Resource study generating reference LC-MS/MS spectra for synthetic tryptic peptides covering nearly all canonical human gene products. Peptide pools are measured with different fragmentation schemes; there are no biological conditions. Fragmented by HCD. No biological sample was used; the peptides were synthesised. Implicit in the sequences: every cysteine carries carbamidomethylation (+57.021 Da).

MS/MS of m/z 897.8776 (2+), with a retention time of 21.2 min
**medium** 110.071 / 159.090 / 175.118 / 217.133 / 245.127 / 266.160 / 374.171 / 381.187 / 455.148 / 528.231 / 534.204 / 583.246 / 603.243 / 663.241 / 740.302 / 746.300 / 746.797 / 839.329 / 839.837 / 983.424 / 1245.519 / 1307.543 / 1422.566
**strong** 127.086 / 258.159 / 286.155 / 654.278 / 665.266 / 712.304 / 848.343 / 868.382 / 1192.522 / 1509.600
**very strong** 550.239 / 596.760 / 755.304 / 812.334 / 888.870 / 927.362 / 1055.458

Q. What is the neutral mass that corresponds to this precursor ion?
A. The expression (m/z − 1.00728) × 2 evaluates to 1793.741 Da.

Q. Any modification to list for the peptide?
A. Nope.

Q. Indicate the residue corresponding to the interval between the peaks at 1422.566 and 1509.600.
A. The two peaks differ by 87.034; this matches serine (S), residue mass 87.032.

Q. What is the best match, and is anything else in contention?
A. VWSDDHKDFDCNTR - high, 99%

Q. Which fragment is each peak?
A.
110.071 immonium H
159.090 immonium W
175.118 y1
258.159 a2
266.160 int HK
286.155 b2
381.187 int DHK
528.231 y8 2+
550.239 y4
596.760 y9 2+
603.243 b5
654.278 y10 2+
665.266 y5
712.304 a6
740.302 b6
746.300 y12-H2O 2+
746.797 y12-NH3 2+
755.304 y12 2+
812.334 y6
839.329 y13-H2O 2+
839.837 y13-NH3 2+
848.343 y13 2+
888.870 precursor-H2O 2+
927.362 y7
983.424 b8
1055.458 y8
1192.522 y9
1245.519 b10
1307.543 y10
1422.566 y11
1509.600 y12

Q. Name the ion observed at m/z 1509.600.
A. Assignment for m/z 1509.600: y12, i.e. the last 12 residues (SDDHKDFDCNTR), charge 1+.